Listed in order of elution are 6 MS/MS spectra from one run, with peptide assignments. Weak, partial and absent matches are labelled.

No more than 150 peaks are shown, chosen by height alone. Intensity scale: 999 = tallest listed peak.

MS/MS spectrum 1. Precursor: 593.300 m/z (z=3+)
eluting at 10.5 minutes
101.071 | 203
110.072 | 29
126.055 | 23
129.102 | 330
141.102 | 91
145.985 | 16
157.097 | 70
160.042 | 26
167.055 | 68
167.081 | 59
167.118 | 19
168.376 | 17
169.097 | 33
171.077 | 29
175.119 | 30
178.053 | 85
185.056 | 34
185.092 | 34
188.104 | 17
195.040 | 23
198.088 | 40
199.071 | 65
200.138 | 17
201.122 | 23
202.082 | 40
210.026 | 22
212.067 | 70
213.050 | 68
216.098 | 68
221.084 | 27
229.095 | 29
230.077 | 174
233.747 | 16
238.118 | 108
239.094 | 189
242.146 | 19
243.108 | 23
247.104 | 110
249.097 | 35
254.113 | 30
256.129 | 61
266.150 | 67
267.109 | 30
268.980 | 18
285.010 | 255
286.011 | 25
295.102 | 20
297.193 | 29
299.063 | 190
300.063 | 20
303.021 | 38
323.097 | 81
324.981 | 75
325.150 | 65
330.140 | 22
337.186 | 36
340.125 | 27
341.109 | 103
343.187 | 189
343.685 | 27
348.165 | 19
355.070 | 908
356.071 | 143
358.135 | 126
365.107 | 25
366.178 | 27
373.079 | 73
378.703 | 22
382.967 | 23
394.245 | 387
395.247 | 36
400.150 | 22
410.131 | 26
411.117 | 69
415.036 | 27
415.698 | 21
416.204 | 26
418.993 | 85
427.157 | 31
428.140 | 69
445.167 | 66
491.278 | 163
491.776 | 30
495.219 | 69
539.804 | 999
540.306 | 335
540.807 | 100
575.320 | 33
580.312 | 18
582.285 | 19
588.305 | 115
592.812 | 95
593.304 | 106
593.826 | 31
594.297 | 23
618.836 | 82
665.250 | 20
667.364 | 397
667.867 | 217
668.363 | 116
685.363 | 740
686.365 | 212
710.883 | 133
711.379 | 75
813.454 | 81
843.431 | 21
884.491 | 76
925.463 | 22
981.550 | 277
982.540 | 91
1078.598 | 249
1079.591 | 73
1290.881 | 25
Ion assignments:
175.12 y1
588.31 y5
685.36 y6
343.19 y6++
813.45 y7
884.49 y8
981.55 y9
491.28 y9++
1078.60 y10
539.80 y10++
575.32 y11++
618.84 y12++
667.36 y13++
710.88 y14++
230.08 b2
358.14 b3
445.17 b4
212.07 b2-H2O
213.05 b2-NH3
340.13 b3-H2O
341.11 b3-NH3
427.16 b4-H2O
428.14 b4-NH3
202.08 a2
330.14 a3
141.10 int AP-CO
157.10 int SP-CO
167.08 int SP-H2O
169.10 int AP
185.09 int SP
188.10 int QS-CO
198.09 int QS-H2O
200.14 int AK
216.10 int QS
238.12 int PSA-H2O
256.13 int PSA
266.15 int APP
297.19 int PAK
337.19 int APPA
394.25 int PPAK
101.07 imm. Q
343.69 y6++ 13C
395.25 int PPAK 13C
491.78 y9++ 13C
540.31 y10++ 13C
540.81 y10++ 13C2
667.87 y13++ 13C
668.36 y13++ 13C2
686.37 y6 13C
711.38 y14++ 13C
Top hit: NN[+0.9840]QSPSAPPAKPPSTQR [toss-up, 55%]; or N[+0.9840]NQSPSAPPAKPPSTQR [toss-up, 40%]
The fragments leave the site open.
Protein match: A-kinase anchor protein 4 (AKAP4, Q5JQC9)
Observed mass: 1776.878 Da

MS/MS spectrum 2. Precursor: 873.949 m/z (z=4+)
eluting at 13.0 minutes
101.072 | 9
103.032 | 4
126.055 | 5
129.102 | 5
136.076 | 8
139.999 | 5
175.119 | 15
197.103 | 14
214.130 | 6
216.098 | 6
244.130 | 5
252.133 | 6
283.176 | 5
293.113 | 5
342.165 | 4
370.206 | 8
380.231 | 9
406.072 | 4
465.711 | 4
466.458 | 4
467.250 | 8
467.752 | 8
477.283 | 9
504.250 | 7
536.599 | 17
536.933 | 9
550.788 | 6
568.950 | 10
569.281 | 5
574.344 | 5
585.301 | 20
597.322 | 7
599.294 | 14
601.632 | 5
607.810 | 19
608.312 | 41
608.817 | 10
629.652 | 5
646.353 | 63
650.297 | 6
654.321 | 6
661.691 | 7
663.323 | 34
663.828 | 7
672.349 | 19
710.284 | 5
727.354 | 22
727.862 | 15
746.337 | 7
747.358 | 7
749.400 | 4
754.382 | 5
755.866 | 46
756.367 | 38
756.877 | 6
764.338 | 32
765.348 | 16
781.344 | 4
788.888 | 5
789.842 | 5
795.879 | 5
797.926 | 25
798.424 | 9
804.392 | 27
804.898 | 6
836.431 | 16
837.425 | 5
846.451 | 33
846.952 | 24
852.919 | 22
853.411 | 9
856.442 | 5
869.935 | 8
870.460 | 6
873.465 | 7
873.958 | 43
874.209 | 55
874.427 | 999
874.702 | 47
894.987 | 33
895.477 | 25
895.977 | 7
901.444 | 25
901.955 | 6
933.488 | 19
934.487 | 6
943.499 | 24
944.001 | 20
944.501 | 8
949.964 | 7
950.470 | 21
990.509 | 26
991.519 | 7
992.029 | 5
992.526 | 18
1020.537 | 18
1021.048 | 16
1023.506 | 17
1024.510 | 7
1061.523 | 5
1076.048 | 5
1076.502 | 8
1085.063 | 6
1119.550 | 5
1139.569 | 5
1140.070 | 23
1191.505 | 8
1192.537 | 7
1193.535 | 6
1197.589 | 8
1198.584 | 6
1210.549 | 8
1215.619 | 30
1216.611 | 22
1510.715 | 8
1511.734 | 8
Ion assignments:
244.13 y2
836.43 y8
933.49 y9
467.25 y9++
990.51 y10
1215.62 y12
608.31 y12++
749.40 y15++
797.93 y16++
846.45 y17++
894.99 y18++
943.50 y19++
661.69 y20+++
1020.54 y21++
1061.52 y32+++
214.13 b2
1197.59 b12
599.29 b12++
663.32 b13++
727.35 b14++
1510.72 b15
755.87 b15++
504.25 b15+++
804.39 b16++
536.60 b16+++
852.92 b17++
568.95 b17+++
901.44 b18++
949.96 b19++
1139.57 b23++
1076.05 y22-NH3++
1140.07 y23-NH3++
197.10 b2-NH3
672.35 b7-H2O
654.32 b13-H2O++
747.36 b15-NH3++
795.88 b16-NH3++
252.13 int GPP
283.18 int PGK
380.23 int PPGK
477.28 int PPPGK
101.07 imm. Q
467.75 y9++ 13C
536.93 b16+++ 13C
569.28 b17+++ 13C
608.82 y12++ 13C
663.83 b13++ 13C
727.86 b14++ 13C
756.37 b15++ 13C
798.42 y16++ 13C
804.90 b16++ 13C
846.95 y17++ 13C
934.49 y9 13C
944.00 y19++ 13C
944.50 y19++ 13C2
991.52 y10 13C
1198.58 b12 13C
Top hit: GRPQGPPQQGGHQQGPPPPPPGKPQGPPPQGGRPQ [very likely, 90%]
Cleavages seen: 16 of 34
Protein match: Salivary acidic proline-rich phosphoprotein 1/2 (PRH1, P02810)
Observed mass: 3491.767 Da
Order not shown by the fragments: G1-R2, Q4-H12, P21-K23, P24-Q25, P28-R33, P34-Q35

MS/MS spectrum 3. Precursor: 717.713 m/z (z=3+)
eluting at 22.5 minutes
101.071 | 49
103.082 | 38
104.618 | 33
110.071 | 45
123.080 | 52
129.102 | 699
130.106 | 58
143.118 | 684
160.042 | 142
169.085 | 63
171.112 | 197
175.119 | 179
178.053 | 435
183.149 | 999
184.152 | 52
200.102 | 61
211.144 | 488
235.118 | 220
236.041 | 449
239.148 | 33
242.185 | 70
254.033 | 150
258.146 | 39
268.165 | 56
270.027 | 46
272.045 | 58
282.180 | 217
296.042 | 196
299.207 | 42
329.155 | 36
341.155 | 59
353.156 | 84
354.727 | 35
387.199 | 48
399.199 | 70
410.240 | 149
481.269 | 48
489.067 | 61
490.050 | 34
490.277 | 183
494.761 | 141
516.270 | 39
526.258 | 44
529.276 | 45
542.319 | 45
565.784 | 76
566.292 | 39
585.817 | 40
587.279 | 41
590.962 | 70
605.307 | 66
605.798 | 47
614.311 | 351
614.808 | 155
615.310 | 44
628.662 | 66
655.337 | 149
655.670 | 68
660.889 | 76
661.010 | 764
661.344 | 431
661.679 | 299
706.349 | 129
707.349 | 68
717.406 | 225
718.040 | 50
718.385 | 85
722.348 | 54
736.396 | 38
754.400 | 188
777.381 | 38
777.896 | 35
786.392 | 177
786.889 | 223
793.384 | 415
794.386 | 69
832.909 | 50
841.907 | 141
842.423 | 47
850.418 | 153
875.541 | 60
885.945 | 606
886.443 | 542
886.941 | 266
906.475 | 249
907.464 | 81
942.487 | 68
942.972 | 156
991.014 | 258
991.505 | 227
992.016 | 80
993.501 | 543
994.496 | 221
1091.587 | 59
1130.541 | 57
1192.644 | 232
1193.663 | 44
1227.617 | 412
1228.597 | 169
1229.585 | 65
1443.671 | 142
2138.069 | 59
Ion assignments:
175.12 y1
490.28 y4
706.35 y6
793.38 y7
906.48 y8
993.50 y9
1130.54 y10
565.78 y10++
1227.62 y11
614.31 y11++
1443.67 y13
722.35 y13++
786.39 y14++
850.42 y15++
885.95 y16++
942.49 y17++
628.66 y17+++
991.01 y18++
661.01 y18+++
171.11 b2
268.17 b3
354.73 b7++
605.31 y11-H2O++
605.80 y11-NH3++
777.38 y14-H2O++
777.90 y14-NH3++
841.91 y15-NH3++
143.12 a2
282.18 int PIA
410.24 int PIAQ
101.07 imm. Q
110.07 imm. H
614.81 y11++ 13C
615.31 y11++ 13C2
661.34 y18+++ 13C
661.68 y18+++ 13C2
707.35 y6 13C
786.89 y14++ 13C
794.39 y7 13C
886.44 y16++ 13C
886.94 y16++ 13C2
994.50 y9 13C
Top hit: AVPIAQKSEPHSLSSEALMR [near certain, 99%]
Cleavages seen: 14 of 19
Protein match: Diablo IAP-binding mitochondrial protein (DIABLO, Q9NR28)
Observed mass: 2150.117 Da
Order not shown by the fragments: A1-V2, S8-E9, S15-E16, A17-M19

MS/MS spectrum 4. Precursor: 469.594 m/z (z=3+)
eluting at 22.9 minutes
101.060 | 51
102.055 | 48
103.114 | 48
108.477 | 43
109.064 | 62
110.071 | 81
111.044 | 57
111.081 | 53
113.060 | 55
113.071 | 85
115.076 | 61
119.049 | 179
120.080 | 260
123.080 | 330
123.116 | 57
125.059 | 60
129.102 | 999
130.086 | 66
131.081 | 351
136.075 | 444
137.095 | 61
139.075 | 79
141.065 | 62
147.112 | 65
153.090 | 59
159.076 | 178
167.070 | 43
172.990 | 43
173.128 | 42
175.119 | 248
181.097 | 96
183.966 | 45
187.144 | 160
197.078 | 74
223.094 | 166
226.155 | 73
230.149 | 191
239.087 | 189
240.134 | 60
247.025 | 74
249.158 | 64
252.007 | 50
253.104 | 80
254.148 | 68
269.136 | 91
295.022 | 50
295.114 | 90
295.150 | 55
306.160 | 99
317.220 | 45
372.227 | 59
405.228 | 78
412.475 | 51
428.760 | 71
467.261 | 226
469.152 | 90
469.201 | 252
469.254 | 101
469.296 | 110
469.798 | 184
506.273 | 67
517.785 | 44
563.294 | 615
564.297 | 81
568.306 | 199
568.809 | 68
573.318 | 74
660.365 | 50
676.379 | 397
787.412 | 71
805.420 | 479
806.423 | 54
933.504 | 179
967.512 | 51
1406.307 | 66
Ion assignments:
175.12 y1
306.16 y2
405.23 y3
506.27 y4
563.29 y5
676.38 y6
805.42 y7
933.50 y8
467.26 y8++
517.79 y9++
568.31 y10++
159.08 b2
787.41 y7-H2O
141.07 b2-H2O
254.15 b3-H2O
131.08 a2
102.06 imm. E
564.30 y5 13C
568.81 y10++ 13C
806.42 y7 13C
Top hit: GTITTKELGTVMR [near certain, 99%]
Cleavages seen: 11 of 12
Observed mass: 1405.760 Da
Order not shown by the fragments: G1-T2

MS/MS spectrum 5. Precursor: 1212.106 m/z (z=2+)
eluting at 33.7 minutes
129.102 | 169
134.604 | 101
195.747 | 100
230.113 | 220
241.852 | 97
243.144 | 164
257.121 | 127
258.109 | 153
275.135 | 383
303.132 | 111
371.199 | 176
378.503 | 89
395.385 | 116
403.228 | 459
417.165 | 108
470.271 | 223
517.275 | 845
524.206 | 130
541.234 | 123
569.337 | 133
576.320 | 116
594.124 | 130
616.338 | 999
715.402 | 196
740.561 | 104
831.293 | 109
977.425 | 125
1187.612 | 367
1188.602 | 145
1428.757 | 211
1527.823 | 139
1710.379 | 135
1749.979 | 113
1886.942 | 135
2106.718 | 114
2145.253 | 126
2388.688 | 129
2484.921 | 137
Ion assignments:
275.14 y2
403.23 y3
517.28 y4
616.34 y5
715.40 y6
1187.61 y10
1428.76 y12
1527.82 y13
230.11 b2
257.12 y2-H2O
258.11 y2-NH3
541.23 b6-H2O
977.43 b10-H2O
243.14 int NK
371.20 int NKQ
470.27 int VNKQ
Top hit: TQGGSQSSYVLQTEELVVNKQQ [very likely, 90%]
Cleavages seen: 9 of 21
Protein match: Semenogelin-2 (SEMG2, Q02383)
Observed mass: 2422.197 Da
Order not shown by the fragments: T1-Q2, G3-Y9, L11-Q12, T13-L16

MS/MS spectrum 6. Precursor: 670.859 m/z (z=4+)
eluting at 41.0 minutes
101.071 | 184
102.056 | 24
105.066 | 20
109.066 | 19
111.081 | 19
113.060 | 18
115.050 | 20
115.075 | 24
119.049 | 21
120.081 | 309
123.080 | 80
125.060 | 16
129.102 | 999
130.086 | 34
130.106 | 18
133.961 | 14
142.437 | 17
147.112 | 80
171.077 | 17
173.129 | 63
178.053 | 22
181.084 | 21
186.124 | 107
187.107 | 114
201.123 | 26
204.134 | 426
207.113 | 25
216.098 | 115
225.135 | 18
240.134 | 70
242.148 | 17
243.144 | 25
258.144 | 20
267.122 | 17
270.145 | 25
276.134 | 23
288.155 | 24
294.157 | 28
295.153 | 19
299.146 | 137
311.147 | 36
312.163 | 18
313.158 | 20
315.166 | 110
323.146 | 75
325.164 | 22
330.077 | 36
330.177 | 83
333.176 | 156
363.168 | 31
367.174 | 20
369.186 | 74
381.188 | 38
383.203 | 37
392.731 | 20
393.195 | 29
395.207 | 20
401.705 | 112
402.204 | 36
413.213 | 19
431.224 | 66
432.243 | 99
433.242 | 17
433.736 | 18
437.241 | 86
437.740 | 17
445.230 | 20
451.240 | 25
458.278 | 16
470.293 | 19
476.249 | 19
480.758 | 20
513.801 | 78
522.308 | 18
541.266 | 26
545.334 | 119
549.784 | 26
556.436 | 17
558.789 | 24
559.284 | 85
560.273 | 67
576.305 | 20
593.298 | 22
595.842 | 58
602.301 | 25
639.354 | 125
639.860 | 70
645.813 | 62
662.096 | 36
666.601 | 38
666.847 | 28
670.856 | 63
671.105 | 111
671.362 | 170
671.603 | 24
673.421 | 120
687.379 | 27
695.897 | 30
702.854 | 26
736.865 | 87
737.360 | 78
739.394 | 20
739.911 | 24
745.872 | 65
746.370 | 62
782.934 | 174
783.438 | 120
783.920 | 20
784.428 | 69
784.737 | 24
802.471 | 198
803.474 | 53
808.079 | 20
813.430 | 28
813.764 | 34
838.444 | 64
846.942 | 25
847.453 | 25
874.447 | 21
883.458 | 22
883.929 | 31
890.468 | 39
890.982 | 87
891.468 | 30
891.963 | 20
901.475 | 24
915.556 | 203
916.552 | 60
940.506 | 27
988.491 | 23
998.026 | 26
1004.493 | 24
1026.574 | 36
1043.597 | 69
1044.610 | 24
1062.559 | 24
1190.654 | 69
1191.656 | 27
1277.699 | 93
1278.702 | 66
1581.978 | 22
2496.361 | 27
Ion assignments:
147.11 y1
204.13 y2
333.18 y3
432.24 y4
545.33 y5
673.42 y6
802.47 y7
915.56 y8
458.28 y8++
1043.60 y9
522.31 y9++
1190.65 y10
595.84 y10++
1277.70 y11
639.35 y11++
695.90 y12++
782.93 y14++
890.47 y16++
784.43 y21+++
813.43 y22+++
115.05 b2
243.14 b3
330.18 b4
431.22 b5
559.28 b6
687.38 b7
401.71 b8++
901.48 b9
451.24 b9++
988.49 b10
558.79 b11++
602.30 b12++
645.81 b13++
745.87 b15++
1004.49 b19++
129.10 y1-H2O
130.09 y1-NH3
186.12 y2-H2O
187.11 y2-NH3
315.17 y3-H2O
392.73 y7-H2O++
1026.57 y9-NH3
513.80 y9-NH3++
838.44 y15-NH3++
225.14 b3-H2O
312.16 b4-H2O
413.21 b5-H2O
207.11 b5-H2O++
541.27 b6-H2O
393.20 b8-NH3++
883.46 b9-H2O
549.78 b11-H2O++
593.30 b12-H2O++
736.87 b15-H2O++
874.45 b17-H2O++
666.60 p-NH3++++
670.86 p++++
173.13 int SI-CO
201.12 int SI
216.10 int SQ
240.13 int EK-H2O
242.15 int QI
258.14 int EK
270.15 int SSI-H2O
276.13 int FQ
288.16 int SSI
363.17 int SFQ
470.29 int EKLV
476.25 int ISFQ
101.07 imm. Q
102.06 imm. E
120.08 imm. F
130.11 y1-H2O 13C
402.20 b8++ 13C
433.24 y4 13C
639.86 y11++ 13C
666.85 p-NH3++++ 13C
671.11 p++++ 13C
671.36 p++++ 13C2
737.36 b15-H2O++ 13C
746.37 b15++ 13C
783.44 y14++ 13C
803.47 y7 13C
813.76 y22+++ 13C
916.55 y8 13C
1191.66 y10 13C
1278.70 y11 13C
Top hit: GGKSTQKDVSQSSISFQIEKLVEGK [near certain, 99%]
Cleavages seen: 23 of 24
Protein match: Semenogelin-2 (SEMG2, Q02383)
Observed mass: 2679.407 Da
Order not shown by the fragments: none

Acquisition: The sample is from Homo sapiens. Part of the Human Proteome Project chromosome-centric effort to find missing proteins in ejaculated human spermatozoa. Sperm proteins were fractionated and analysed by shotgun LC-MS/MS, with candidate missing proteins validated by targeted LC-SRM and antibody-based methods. Fragmentation was carried out by HCD.